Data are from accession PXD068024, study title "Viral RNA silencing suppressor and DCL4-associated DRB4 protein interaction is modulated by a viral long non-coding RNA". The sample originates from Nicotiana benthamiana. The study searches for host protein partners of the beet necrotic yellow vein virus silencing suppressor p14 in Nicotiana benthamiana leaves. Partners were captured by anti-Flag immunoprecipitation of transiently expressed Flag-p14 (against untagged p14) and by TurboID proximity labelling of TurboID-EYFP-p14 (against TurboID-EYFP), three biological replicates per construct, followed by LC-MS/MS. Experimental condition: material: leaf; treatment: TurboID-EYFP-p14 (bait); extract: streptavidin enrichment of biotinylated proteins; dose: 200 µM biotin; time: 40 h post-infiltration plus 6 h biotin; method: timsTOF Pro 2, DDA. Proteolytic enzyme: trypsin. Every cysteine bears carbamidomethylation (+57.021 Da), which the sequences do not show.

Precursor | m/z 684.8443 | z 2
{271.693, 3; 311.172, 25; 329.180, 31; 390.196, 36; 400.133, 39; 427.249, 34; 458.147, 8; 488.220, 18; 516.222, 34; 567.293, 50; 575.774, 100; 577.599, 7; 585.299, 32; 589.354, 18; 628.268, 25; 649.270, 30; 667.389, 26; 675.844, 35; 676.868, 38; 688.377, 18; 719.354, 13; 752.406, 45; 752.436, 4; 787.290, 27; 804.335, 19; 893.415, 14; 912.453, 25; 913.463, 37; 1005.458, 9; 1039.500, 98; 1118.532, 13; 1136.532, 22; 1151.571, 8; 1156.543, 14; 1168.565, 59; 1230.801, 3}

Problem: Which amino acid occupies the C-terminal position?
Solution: Lysine, written K.

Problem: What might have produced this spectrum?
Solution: TVQQCYLELSK (0.99)

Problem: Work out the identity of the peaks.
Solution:
y9-H2O++	575.774
y9	1168.565
y6	752.406
parent-H2O++	675.844
int. VQQC	516.222
b3	329.180
b3-H2O	311.172
y7	912.453
y5	589.354
b7	893.415

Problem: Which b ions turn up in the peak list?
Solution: b3 and b7.

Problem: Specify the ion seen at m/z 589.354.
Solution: m/z 589.354 corresponds to y5, i.e. the last 5 residues (LELSK), charge 1+.

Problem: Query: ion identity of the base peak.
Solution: The peak at m/z 575.774 is the ion y9-H2O++, which here means the last 9 residues (QQCYLELSK), charge 2+ after loss of water.

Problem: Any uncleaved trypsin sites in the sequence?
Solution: Count: 0.